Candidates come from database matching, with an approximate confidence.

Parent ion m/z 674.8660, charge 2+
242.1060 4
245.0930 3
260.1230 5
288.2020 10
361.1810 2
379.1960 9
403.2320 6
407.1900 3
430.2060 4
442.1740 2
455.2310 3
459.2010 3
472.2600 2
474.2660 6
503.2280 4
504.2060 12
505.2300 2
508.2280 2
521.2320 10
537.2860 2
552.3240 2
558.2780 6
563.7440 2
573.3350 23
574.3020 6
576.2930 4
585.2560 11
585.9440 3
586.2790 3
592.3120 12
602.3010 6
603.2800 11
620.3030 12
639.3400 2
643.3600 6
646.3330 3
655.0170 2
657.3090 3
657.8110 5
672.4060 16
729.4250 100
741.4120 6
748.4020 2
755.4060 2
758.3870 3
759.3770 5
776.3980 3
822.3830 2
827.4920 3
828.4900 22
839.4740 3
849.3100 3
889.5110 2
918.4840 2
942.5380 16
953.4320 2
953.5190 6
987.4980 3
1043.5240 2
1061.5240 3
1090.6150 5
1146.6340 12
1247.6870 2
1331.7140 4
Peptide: TTGFNVGVVADLR - high, 99%
Mods: none; Theoretical neutral mass: 1347.7147 Da; Error: +2.1 ppm; Matched intensity: 71%; Backbone bonds with an ion: 11 of 12; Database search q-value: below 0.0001; Neutral mass: 1347.717 Da
Interpreted peaks:
y2: 288.20
y3: 403.23
y4: 474.27
y5: 573.34
y6: 672.41
y7: 729.43
y8: 828.49
y9: 942.54
y11: 1146.63
y12: 1247.69
b3: 260.12
b4: 407.19
b5: 521.23
b6: 620.30
b8: 776.40
b11: 1061.52
b5-H2O: 503.23
b5-NH3: 504.21
b6-H2O: 602.30
b6-NH3: 603.28
b8-H2O: 758.39
b8-NH3: 759.38
b11-H2O: 1043.52
a4: 379.20
a6: 592.31
a8: 748.40

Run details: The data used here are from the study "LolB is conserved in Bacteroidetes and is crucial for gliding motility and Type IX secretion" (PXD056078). Species of origin: Flavobacterium johnsoniae. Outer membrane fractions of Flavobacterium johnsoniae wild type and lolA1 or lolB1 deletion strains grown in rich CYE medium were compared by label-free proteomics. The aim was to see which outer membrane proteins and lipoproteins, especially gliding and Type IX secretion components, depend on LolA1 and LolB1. Digestion was done with trypsin. Spectra were acquired on timsTOF Pro.